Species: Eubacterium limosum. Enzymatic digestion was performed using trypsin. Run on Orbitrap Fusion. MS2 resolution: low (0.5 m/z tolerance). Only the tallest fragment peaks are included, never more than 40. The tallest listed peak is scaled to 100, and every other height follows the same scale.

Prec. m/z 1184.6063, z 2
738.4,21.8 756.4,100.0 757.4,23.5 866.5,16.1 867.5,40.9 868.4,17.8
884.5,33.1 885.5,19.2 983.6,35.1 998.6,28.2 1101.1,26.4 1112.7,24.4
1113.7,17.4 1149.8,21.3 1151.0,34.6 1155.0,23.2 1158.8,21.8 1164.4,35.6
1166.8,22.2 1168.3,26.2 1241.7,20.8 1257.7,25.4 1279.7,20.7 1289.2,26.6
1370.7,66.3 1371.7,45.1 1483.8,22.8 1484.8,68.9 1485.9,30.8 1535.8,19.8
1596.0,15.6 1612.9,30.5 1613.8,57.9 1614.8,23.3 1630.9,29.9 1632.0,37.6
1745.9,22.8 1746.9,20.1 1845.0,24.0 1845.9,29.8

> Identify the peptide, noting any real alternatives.
APQQVVDFIEEEVQPVLDANK 99%

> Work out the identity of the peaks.
738.4: b7, 756.4: y7, 757.4: y7 M+1, 866.5: y8-H2O, 867.5: b8-H2O, 868.4: b8-H2O M+1, 884.5: y8, 885.5: b8, 983.6: y9, 998.6: b9, 1112.7: y10, 1113.7: y10 M+1, 1241.7: y11, 1370.7: y12, 1371.7: y12 M+1, 1483.8: y13, 1484.8: b13, 1485.9: b13 M+1, 1612.9: b14, 1613.8: y14-NH3, 1614.8: y14-NH3 M+1, 1630.9: y14, 1632.0: y14 M+1, 1745.9: y15, 1746.9: y15 M+1, 1845.0: y16, 1845.9: y16 M+1

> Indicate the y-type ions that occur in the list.
y7, y8, y9, y10, y11, y12, y13, y14, y15 and y16.

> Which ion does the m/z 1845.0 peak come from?
mz=1845.0; ion=y16; description=the last 16 residues (VDFIEEEVQPVLDANK), charge 1+

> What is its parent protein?
Adenylosuccinate lyase (purB, A0AAC9QVI5), residues 445 to 465.

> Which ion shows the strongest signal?
Assignment for m/z 756.4: y7, i.e. the last 7 residues (PVLDANK), charge 1+.